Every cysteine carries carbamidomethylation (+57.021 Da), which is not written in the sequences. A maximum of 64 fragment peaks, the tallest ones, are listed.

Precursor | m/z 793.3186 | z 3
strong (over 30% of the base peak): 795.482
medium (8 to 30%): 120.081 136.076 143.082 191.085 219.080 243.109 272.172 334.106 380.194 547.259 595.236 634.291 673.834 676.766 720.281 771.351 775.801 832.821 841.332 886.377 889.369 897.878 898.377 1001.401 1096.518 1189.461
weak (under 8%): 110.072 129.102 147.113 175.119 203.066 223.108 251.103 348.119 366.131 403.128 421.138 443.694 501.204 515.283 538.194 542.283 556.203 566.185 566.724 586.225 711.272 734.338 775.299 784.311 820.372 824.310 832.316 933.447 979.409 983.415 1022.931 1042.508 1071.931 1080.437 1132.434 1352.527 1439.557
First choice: SMDSYLNQSYGMDN(deam)HSGGGGGSR
Match probability: 99%
Competing matches: none close
Formula: C94H140N30O39S2 | Explained intensity: 65% | Species: Homo sapiens | Neutral mass: 2376.934 Da | Residues the ladder does not order: S1-M2, G17-S22
Peaks accounted for:
m/z 110.072: imm. H
m/z 136.076: imm. Y
m/z 175.119: y_1
m/z 191.085: a_2
m/z 203.066: DS internal
m/z 219.080: b_2
m/z 223.108: SY-CO internal
m/z 243.109: NQ internal
m/z 251.103: SY internal
m/z 334.106: b_3
m/z 348.119: DSY-H2O internal
m/z 366.131: DSY internal
m/z 403.128: b_4-H2O
m/z 421.138: b_4
m/z 443.694: y_10++
m/z 501.204: y_11++
m/z 547.259: y_7
m/z 566.185: b_5-H2O
m/z 566.724: y_12++
m/z 586.225: y_13-H2O++
m/z 595.236: y_13++
m/z 634.291: y_8
m/z 676.766: y_14++
m/z 711.272: y_15-H2O++
m/z 720.281: y_15++
m/z 771.351: y_9
m/z 775.299: y_16-H2O++
m/z 775.801: y_16-NH3++
m/z 784.311: y_16++
m/z 832.821: y_17-NH3++
m/z 841.332: y_17++
m/z 886.377: y_10
m/z 889.369: y_18-NH3++
m/z 897.878: y_18++
m/z 898.377: y_18++ M+1
m/z 979.409: y_19++
m/z 1001.401: y_11
m/z 1022.931: y_20++
m/z 1071.931: y_21-NH3++
m/z 1080.437: y_21++
m/z 1132.434: y_12
m/z 1352.527: y_14
m/z 1439.557: y_15

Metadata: Sample: Homo sapiens. Sample details: material: prostate tissue, FFPE radical prostatectomy; extract: whole cell protein extract, FASP digest; method: super-SILAC spike-in, SAX fractionation, Q Exactive. Peptides were produced with trypsin as the protease. Acquired with HCD fragmentation.